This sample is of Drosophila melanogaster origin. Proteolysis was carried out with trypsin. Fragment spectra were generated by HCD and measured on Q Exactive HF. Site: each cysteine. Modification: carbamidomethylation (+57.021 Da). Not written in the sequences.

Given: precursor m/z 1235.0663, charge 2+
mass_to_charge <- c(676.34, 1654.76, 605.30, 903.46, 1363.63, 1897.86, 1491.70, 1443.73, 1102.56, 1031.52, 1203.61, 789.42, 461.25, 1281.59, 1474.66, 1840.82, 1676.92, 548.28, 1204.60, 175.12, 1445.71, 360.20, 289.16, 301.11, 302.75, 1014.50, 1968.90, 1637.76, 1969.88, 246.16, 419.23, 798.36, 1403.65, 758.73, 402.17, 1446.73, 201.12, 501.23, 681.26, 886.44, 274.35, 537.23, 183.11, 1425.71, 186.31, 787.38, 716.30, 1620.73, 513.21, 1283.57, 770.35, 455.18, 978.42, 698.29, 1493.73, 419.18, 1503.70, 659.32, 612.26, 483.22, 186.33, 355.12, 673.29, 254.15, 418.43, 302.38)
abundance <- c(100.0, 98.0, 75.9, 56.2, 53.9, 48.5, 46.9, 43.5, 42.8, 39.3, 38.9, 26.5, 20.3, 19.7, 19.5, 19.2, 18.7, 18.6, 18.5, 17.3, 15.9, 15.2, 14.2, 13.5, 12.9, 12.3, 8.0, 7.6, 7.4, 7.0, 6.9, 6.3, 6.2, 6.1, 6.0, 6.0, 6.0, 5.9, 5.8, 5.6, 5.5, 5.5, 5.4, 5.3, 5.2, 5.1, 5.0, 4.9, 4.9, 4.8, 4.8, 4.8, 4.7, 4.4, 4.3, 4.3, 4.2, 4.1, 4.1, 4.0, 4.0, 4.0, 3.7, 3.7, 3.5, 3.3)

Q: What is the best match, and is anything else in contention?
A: VTANDAGWYQCTAQNIAGSTANR (99%)

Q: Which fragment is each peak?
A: y(1) 175.12, b(2)-H2O 183.11, b(2) 201.12, b(3)-H2O 254.15, y(2) 289.16, int(AND) 301.11, y(3) 360.20, y(4) 461.25, b(5)-H2O 483.22, b(5) 501.23, y(5) 548.28, y(6) 605.30, b(7)-NH3 612.26, y(7)-NH3 659.32, y(7) 676.34, y(8) 789.42, y(9)-NH3 886.44, y(9) 903.46, b(9) 978.42, y(10)-NH3 1014.50, y(10) 1031.52, y(11) 1102.56, y(12) 1203.61, y(13) 1363.63, y(14)-NH3 1474.66, y(14) 1491.70, y(15) 1654.76, y(16) 1840.82, y(17) 1897.86, y(18) 1968.90